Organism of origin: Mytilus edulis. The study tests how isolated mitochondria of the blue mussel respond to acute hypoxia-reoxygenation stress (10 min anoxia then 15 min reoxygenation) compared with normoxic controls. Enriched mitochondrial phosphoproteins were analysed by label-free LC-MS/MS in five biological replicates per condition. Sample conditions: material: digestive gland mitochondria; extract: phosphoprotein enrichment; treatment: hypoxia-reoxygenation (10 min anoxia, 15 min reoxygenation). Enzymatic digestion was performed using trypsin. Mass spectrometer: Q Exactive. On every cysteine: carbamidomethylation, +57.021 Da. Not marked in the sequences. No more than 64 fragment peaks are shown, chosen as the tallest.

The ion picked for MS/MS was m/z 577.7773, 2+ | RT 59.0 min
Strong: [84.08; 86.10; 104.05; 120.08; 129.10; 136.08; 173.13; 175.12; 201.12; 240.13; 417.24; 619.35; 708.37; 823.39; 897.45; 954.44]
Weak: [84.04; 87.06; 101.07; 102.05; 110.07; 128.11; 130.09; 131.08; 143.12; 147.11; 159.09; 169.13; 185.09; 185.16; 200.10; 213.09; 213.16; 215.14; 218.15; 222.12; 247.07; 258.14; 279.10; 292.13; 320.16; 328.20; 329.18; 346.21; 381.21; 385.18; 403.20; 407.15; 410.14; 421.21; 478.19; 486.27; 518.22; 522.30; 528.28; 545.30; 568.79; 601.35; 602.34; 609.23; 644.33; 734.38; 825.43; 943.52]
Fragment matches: 147.11 (y1+); 218.15 (y2+); 346.21 (y3+); 417.24 (y4+); 545.30 (y5+); 708.37 (y6+); 823.39 (y7+); 954.44 (y8+); 201.12 (b2+); 129.10 (y1-H2O+); 130.09 (y1-NH3+); 328.20 (y3-H2O+); 329.18 (y3-NH3+); 528.28 (y5-NH3+); 403.20 (y7-H2O++); 173.13 (a2+); 200.10 (int QA); 247.07 (int MD); 279.10 (int DY); 292.13 (int YQ); 410.14 (int MDY); 478.19 (int DYQA); 84.04 (immonium Q-NH3); 84.08 (immonium K-NH3); 86.10 (immonium L/I); 101.07 (immonium Q); 104.05 (immonium M); 136.08 (immonium Y)
Proposed peptide: SLMDYQAQAK [99%]
Chemical formula: C49H79N13O17S | Matched intensity: 61% | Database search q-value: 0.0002 | Protein match: SEC22 (MEDL_54080, A0A8S3UHH1) | Position in protein: 26-35 | Taxon: Mytilus edulis | Order not shown by the fragments: S1-L2
Likely also present: EKYDPSLFR/2 at m/z 577.80, with 175.12 (y1+); 258.14 (b2+); 421.21 (b3+); 522.30 (y4+); 619.35 (y5+); 734.38 (y6+); 897.45 (y7+)